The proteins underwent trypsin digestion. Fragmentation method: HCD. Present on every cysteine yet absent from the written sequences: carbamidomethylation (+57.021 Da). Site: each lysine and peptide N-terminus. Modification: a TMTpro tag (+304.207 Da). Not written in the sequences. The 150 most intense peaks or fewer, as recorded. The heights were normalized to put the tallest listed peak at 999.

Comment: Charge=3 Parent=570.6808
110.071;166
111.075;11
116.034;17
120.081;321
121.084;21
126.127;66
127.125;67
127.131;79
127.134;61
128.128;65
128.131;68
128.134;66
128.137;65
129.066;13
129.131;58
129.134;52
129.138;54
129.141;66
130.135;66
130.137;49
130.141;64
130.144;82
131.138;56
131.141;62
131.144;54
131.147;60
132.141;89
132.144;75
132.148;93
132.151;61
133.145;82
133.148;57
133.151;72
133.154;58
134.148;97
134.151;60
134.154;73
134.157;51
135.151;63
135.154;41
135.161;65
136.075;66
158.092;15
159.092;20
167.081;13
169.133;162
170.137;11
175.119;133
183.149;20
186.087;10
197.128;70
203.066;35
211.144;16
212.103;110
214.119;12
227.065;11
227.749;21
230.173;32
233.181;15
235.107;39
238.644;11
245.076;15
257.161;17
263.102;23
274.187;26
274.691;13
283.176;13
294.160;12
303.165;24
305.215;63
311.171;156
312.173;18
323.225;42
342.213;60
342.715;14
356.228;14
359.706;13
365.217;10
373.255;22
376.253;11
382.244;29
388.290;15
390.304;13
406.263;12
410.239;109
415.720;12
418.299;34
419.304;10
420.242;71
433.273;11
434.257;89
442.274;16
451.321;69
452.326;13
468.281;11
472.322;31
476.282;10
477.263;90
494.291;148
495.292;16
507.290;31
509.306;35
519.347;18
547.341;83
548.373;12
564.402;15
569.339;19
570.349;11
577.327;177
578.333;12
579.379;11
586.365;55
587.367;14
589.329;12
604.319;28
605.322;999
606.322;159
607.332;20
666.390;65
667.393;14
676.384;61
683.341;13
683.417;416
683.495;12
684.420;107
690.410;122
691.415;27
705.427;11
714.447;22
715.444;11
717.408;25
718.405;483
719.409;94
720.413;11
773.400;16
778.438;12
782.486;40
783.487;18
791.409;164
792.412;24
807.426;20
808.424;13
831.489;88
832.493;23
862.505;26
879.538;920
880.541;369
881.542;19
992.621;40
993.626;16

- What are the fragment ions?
  175.119: y1+ +R
274.187: y2+ +V
373.255: y3+ +V
472.322: y4+ +V
586.365: y5+ +N
683.417: y6+ +P
342.213: y6++
782.486: y7+ +V
879.538: y8+ +P
992.621: y9+ +L
420.242: b1+ +D
477.263: b2+ +G
605.322: b3+ +Q
718.405: b4+ +I
831.489: b5+ +L
158.092: y1-NH3+
257.161: y2-NH3+
356.228: y3-NH3+
666.390: y6-NH3+
862.505: y8-NH3+
577.327: a3+
690.410: a4+
169.133: int. PV-CO
183.149: int. LP-CO
186.087: int. GQ
197.128: int. PV
211.144: int. LP
212.103: int. PN
214.119: int. NV
311.171: int. VPN
410.239: int. VPNV
507.290: int. PVPNV
509.306: int. PNVVV
305.215: tag ion
126.127: reporter ion
127.125: reporter ion
127.131: reporter ion
127.134: reporter ion
128.128: reporter ion
128.131: reporter ion
128.134: reporter ion
128.137: reporter ion
129.131: reporter ion
129.134: reporter ion
129.138: reporter ion
129.141: reporter ion
130.135: reporter ion
130.137: reporter ion
130.141: reporter ion
130.144: reporter ion
131.138: reporter ion
131.141: reporter ion
131.144: reporter ion
131.147: reporter ion
132.141: reporter ion
132.144: reporter ion
132.148: reporter ion
132.151: reporter ion
133.145: reporter ion
133.148: reporter ion
133.151: reporter ion
133.154: reporter ion
134.148: reporter ion
134.151: reporter ion
134.154: reporter ion
134.157: reporter ion
135.151: reporter ion
135.154: reporter ion
135.161: reporter ion
170.137: int. PV-CO iso1
312.173: int. VPN iso1
342.715: y6++ iso1
578.333: a3+ iso1
587.367: y5+ iso1
606.322: b3+ iso1
667.393: y6-NH3+ iso1
684.420: y6+ iso1
691.415: a4+ iso1
719.409: b4+ iso1
720.413: b4+ iso2
783.487: y7+ iso1
832.493: b5+ iso1
880.541: y8+ iso1
881.542: y8+ iso2
993.626: y9+ iso1

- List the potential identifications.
  - DGQILPVPNVVVR (0.99)

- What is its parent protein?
  Protein RCC2 (RCC2, Q9P258), residues 321 to 333.

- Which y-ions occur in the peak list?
  y1, y2, y3, y4, y5, y6, y7, y8 and y9.

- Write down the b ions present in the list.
  b1, b2, b3, b4 and b5.